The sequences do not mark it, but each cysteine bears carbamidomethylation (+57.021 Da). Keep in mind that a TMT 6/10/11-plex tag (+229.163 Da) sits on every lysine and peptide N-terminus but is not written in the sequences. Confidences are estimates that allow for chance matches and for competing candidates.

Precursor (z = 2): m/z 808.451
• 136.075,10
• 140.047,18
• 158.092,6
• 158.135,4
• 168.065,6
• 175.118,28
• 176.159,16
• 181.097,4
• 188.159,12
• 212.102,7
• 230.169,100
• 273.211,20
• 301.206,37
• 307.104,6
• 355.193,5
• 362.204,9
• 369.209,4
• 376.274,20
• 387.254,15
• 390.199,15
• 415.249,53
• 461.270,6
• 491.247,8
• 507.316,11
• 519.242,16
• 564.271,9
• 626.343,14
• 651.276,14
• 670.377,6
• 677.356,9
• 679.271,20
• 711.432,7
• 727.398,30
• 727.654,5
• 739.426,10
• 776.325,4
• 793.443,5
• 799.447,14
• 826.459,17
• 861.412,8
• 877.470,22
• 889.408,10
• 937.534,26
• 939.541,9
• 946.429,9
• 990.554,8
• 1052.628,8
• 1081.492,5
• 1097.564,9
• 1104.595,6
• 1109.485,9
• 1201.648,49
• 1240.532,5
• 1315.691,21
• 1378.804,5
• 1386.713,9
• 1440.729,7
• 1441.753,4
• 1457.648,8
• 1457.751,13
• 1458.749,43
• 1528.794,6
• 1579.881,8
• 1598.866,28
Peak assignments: 175.118 -> y1; 564.271 -> y6; 677.356 -> y7; 877.470 -> y9; 990.554 -> y10; 1104.595 -> y11; 1201.648 -> y12; 1315.691 -> y13; 301.206 -> b1; 415.249 -> b2; 626.343 -> b4; 739.426 -> b5; 826.459 -> b6; 939.541 -> b7; 1052.628 -> b8; 158.092 -> y1-NH3; 273.211 -> a1; 387.254 -> a2; 711.432 -> a5; 799.447 -> prec-H2O++; 230.169 -> intact tag
Best hit: ANPNISILGSSSAR - 99%
Molecular formula: C65[13C]4H119N20[15N]O23 | Matched intensity: 49% | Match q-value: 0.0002

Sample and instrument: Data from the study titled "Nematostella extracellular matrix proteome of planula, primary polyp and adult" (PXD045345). Derived from Nematostella vectensis. Experimental condition: material: decellularized mesoglea (extracellular matrix). Protease used: trypsin. Instrument = Q Exactive.